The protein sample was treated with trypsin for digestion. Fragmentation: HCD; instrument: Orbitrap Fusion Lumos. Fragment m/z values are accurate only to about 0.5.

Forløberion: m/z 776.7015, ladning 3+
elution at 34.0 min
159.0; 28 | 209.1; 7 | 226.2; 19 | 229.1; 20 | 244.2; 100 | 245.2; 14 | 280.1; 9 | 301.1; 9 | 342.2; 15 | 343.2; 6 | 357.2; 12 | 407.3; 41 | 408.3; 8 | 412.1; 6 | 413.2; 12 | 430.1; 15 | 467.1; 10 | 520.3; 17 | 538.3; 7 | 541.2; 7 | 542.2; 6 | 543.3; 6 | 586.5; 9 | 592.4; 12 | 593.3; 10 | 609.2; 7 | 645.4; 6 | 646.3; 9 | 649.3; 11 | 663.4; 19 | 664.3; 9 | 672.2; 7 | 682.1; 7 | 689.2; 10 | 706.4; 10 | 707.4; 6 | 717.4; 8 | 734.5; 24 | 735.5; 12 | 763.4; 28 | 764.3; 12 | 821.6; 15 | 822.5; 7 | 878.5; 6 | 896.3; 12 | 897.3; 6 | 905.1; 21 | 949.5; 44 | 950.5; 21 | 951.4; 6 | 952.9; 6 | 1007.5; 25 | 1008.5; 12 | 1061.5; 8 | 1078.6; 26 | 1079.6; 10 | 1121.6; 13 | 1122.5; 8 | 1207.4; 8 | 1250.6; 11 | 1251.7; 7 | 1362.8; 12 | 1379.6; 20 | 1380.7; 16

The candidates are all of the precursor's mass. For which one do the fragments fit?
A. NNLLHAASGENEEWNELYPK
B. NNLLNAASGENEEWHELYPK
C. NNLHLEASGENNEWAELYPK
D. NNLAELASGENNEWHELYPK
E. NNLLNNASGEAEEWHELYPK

Choice A (NNLLHAASGENEEWNELYPK).

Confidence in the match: firm
Ions assigned: y2 +PK (244.2); y3 +Y (407.3); y4 +L (520.3); y5 +E (649.3); y6 +N (763.4); y7 +W (949.5); y8 +E (1078.6); y9 +E (1207.4); b2 +NN (229.1); b3 +L (342.2); b5 +LH (592.4); b6 +A (663.4); b7 +A (734.5); b8 +S (821.6); b9 +G (878.5); b10 +E (1007.5); b11 +N (1121.6); b12 +E (1250.6); b13 +E (1379.6); b16 2+ +WNE (905.1); y2-H2O (226.2); y8-NH3 (1061.5); b6-H2O (645.4); b6-NH3 (646.3); a7 (706.4); immonium W (159.0); y3 isotope (408.3); b6 isotope (664.3); b7 isotope (735.5); y6 isotope (764.3); b8 isotope (822.5); y7 isotope (950.5); b10 isotope (1008.5); y8 isotope (1079.6); b11 isotope (1122.5); b12 isotope (1251.7); b13 isotope (1380.7)